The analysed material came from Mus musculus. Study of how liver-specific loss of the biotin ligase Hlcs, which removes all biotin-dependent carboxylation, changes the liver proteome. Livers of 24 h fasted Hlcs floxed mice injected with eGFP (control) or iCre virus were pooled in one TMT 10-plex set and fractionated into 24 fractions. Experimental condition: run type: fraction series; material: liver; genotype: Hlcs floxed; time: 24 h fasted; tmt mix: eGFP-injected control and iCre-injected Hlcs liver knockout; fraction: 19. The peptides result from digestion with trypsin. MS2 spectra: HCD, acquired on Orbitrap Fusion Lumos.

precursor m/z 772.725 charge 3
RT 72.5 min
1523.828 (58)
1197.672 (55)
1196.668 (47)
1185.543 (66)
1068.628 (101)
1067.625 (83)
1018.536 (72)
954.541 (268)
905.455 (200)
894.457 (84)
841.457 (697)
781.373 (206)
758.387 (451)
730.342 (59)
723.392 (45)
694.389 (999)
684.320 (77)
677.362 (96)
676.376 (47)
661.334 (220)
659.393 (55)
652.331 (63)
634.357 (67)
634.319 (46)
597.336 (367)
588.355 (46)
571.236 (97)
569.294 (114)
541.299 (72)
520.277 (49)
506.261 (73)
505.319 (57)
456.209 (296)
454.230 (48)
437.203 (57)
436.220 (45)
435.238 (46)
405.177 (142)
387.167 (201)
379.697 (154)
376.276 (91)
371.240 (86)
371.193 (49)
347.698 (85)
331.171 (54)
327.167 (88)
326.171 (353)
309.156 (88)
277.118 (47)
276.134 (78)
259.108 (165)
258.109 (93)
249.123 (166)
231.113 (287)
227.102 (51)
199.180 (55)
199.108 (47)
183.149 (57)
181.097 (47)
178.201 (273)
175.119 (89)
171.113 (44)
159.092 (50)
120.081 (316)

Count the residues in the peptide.
Its length is 19 residues.

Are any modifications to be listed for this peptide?
Yes. Reportable: oxidation on M18.

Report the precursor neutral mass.
By the relation M = (m/z − 1.00728) × 3, M is 2315.153 Da.

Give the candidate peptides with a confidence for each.
  EFQPLDPTQELIFPPELM[+15.9949]R, probability 99%

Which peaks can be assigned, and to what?
694.389 is y6-CH4SO | 841.457 is y7-CH4SO | 758.387 is y6 | 597.336 is y5-CH4SO | 326.171 is int(PLD) | 120.081 is imm(F) | 456.209 is int(PTQE) | 954.541 is y8-CH4SO | 661.334 is y5 | 387.167 is b3-H2O | 905.455 is y7 | 249.123 is a2 | 259.108 is b2-H2O | 379.697 is y6 2+ | 405.177 is b3 | 569.294 is int(PTQEL) | 1068.628 is y9-CH4SO isotope | 175.119 is y1 | 327.167 is int(PTQ) | 309.156 is int(PTQ-H2O) | 371.240 is y3-CH4SO | 347.698 is y6-CH4SO 2+ | 1067.625 is y9-CH4SO | 1018.536 is y8 | 1185.543 is b10 | 652.331 is int(PLDPTQ) | 730.342 is b6 | 1197.672 is y10-CH4SO isotope | 331.171 is y5 2+ | 371.193 is int(QEL) | 454.230 is int(QPLD) | 1196.668 is y10-CH4SO | 277.118 is b2 | 435.238 is y3

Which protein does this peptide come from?
Aldehyde oxidase 3 (Aox3, G3X982), residues 206 to 224.

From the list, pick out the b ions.
b2, b3, b6 and b10.